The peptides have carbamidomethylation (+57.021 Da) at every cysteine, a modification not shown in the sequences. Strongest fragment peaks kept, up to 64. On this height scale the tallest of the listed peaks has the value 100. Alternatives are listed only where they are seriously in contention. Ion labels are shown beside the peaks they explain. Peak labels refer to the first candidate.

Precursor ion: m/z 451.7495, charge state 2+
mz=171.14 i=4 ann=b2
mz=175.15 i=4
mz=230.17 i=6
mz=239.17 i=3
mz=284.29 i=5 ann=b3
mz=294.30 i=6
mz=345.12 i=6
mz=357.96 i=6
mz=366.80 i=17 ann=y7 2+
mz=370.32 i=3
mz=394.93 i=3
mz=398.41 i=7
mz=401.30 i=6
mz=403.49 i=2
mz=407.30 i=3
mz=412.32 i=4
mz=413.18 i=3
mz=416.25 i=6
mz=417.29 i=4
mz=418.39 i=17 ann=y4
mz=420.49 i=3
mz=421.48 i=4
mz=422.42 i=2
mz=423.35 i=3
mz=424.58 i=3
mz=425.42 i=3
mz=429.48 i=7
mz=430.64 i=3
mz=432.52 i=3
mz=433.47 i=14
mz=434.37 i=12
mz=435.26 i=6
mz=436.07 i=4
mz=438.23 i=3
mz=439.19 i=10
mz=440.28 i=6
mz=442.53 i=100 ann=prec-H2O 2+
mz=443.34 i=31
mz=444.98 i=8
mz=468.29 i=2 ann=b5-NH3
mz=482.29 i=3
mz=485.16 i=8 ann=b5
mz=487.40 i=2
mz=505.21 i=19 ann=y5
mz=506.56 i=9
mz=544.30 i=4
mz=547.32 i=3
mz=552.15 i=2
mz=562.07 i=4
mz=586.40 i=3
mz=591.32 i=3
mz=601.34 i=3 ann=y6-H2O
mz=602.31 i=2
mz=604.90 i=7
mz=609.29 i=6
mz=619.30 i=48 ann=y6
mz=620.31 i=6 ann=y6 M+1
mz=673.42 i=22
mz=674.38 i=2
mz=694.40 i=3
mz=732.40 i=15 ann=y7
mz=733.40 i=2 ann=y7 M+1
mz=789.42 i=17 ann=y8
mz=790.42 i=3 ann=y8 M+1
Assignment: LGINSPSSK
Est. probability: 99%
Modified residues: none
Calculated monoisotopic mass: 901.4869 Da
Precursor error: -2.7 ppm
Share of listed intensity explained: 49%

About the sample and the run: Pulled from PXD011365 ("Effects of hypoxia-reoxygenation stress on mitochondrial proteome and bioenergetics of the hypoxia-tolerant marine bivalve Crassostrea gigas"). The sample was taken from Magallana gigas. Sample conditions: material: gill mitochondria; extract: phosphoprotein-enriched mitochondrial proteins. The proteins were cleaved with trypsin. MS2 resolution: low (0.5 m/z tolerance).